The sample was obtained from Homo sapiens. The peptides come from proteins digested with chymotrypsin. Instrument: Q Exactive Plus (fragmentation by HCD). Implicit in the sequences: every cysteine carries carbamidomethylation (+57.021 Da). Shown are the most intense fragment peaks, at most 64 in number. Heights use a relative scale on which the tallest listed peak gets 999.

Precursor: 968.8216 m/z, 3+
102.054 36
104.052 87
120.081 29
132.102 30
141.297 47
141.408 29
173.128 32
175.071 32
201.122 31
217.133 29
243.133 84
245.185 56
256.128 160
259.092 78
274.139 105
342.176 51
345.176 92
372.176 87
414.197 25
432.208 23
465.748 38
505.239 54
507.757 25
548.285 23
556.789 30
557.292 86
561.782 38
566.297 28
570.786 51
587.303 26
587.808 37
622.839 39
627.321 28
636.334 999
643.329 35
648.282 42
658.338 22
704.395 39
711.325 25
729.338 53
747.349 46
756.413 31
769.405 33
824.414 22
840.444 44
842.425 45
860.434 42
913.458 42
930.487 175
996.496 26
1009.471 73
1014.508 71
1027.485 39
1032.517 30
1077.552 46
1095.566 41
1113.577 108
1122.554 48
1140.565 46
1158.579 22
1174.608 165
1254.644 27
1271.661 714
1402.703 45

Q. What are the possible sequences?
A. SSVASTDVLATVLEEMPPFPERESSIL, 99%

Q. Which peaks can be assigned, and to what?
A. 636.33 y11^2+, 1271.66 y11, 930.49 y8, 1174.61 y10, 256.13 b3-H2O, 1113.58 b12-H2O, 274.14 b3, 345.18 b4, 372.18 int(LEE), 104.05 imm. M, 243.13 int(LE), 259.09 int(EE), 1014.51 b11-H2O, 245.19 y2, 729.34 b8-H2O, 747.35 b8, 1077.55 y9, 1402.70 y12, 842.43 b9-H2O, 913.46 b10-H2O, 860.43 b9, 648.28 b7, 704.40 y6, 465.75 y8^2+, 587.81 y10^2+, 102.05 imm. E, 175.07 b2, 173.13 int(TV-CO), 201.12 int(TV), 1032.52 b11, 132.10 y1, 120.08 imm. F, 627.32 int(PFPER), 1254.64 y11-NH3, 414.20 b5-H2O, 432.21 b5

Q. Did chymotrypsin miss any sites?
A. 2 left uncut: after L9 and L13.